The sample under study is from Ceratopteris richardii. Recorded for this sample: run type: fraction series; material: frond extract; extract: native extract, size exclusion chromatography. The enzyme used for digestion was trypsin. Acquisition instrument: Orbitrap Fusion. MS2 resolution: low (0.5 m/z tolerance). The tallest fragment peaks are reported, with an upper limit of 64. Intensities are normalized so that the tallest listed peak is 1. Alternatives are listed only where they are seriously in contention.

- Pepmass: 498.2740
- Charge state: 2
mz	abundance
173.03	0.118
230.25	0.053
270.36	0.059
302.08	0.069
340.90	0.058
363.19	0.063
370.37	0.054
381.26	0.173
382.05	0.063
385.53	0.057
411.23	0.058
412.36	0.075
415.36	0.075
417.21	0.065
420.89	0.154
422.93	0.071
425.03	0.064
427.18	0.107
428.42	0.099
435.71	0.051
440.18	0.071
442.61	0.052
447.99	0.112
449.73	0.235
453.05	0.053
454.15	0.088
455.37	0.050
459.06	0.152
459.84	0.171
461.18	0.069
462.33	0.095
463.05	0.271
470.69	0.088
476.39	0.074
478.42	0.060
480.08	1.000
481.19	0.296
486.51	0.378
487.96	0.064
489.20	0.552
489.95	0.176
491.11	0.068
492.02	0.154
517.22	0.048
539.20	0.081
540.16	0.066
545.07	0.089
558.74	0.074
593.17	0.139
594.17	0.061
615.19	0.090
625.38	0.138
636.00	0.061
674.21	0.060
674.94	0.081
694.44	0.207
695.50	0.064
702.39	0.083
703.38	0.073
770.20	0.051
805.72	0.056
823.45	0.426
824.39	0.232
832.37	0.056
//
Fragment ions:
ion	m/z
y(3) +SFK	381.26
y(4) +V	480.08
y(5) +I	593.17
y(6) +T	694.44
y(7) +E	823.45
y(8)(2+) +A	447.99
b(2) +TA	173.03
b(3) +E	302.08
b(6) +TIV	615.19
b(7) +S	702.39
y(3)-H2O	363.19
parent-H2O(2+)	489.20
y(4) iso1	481.19
y(5) iso1	594.17
y(6) iso1	695.50
y(7) iso1	824.39
Peptide matches:
* TAETIVSFK (0.99)
Mods: none
Calculated monoisotopic mass: 994.5335 Da
Error: -0.1 ppm
Explained intensity: 45%
Bond coverage: 7 of 8
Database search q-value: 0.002
Source protein: Protein THYLAKOID FORMATION1, chloroplastic (KP509_33G011500, A0A8T2QP39)
Residues: 177-185
Taxon: Ceratopteris richardii